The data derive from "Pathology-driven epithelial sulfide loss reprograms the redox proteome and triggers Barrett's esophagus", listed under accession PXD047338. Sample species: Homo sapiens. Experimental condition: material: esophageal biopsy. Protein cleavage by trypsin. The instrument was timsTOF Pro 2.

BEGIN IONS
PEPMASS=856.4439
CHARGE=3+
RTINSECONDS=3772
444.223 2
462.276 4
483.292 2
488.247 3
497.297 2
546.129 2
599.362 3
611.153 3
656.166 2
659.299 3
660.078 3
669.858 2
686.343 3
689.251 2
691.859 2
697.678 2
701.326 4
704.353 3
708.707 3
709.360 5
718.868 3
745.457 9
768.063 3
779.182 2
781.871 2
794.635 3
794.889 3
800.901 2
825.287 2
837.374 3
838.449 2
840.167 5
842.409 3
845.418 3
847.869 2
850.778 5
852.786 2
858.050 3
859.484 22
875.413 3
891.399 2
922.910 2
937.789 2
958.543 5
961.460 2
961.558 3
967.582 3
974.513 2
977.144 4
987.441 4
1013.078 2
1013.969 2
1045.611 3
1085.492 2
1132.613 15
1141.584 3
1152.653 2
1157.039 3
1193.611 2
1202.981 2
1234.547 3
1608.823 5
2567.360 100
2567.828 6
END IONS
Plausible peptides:
#1 GKTPVFQSSQTSSVSSVNPSVTTIK via the M+1 peak - 35%
#2 GKTPVFQSSQ[Deamidated]TSSVSSVNPSVTTIK - 10%
#3 GKTPVFQ[Deamidated]SSQTSSVSSVNPSVTTIK - 10%
#4 another sequence or form - 45%
Precursor neutral mass: 2566.310 Da (M+1 peak)
Ions assigned (first sequence): 859.484 y8+ | 1132.613 y11+ | 745.457 y7+ | 709.360 b14-NH3++ | 958.543 y9+ | 845.418 b17-H2O++ | 483.292 b5+